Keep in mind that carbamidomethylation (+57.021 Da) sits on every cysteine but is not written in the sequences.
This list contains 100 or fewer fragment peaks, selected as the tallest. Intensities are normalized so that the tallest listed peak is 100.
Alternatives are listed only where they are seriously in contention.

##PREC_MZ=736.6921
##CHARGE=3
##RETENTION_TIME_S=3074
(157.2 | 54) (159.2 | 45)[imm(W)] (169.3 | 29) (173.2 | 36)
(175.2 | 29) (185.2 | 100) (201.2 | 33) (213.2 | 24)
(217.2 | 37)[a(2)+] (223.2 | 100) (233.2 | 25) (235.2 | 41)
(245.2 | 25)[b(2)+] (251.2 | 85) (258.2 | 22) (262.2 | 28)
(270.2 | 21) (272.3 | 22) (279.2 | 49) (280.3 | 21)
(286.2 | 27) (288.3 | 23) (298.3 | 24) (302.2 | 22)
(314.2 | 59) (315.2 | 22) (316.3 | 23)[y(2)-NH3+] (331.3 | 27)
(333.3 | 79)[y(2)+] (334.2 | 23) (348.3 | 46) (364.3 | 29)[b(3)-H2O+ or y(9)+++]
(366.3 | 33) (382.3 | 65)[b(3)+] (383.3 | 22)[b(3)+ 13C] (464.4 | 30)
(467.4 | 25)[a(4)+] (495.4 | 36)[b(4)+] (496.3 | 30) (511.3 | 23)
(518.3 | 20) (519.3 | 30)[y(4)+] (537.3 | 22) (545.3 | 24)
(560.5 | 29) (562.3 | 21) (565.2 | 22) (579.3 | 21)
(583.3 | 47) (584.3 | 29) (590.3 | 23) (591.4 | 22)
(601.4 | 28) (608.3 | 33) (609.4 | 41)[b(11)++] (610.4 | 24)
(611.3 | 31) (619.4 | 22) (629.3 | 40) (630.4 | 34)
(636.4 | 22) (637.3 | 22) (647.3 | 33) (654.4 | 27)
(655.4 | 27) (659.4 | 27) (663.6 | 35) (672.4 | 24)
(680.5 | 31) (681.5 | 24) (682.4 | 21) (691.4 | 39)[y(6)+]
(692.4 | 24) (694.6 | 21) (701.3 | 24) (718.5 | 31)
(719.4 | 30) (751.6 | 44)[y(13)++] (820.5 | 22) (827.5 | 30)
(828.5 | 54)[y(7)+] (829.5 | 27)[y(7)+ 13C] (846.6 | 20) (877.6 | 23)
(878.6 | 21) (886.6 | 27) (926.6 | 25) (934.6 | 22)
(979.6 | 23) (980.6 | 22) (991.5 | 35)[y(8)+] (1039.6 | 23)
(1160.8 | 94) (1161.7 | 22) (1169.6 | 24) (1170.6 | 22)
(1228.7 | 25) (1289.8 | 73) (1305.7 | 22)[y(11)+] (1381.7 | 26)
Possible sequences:
1. FPHIPDPVTNVYHGDADWK (prob. 99%)
Formula: C103H142N26O29
Calculated monoisotopic mass: 2207.0436 Da
Precursor mass error: +4.9 ppm
Intensity explained: 21%
Backbone bonds with an ion: 10 of 18
Protein: Uncharacterized protein (Tb11.01.3490, Q383B8)
Location: 171-189
Taxon: Trypanosoma brucei
Observed mass: 2207.054 Da

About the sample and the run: This sample is of Trypanosoma brucei origin. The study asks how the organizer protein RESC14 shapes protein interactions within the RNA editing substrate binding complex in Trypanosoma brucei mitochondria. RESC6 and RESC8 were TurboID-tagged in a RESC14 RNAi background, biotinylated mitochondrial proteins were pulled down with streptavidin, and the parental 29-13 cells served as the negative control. The sample: strain: procyclic form 29-13; material: mitochondrial extract; extract: streptavidin pulldown of biotinylated proteins; genotype: RESC8-TurboID, RESC14 RNAi. Protease used: trypsin. Instrument = Orbitrap Fusion Lumos; fragmentation = HCD. Fragment masses are of low resolution, good to about 0.5 m/z.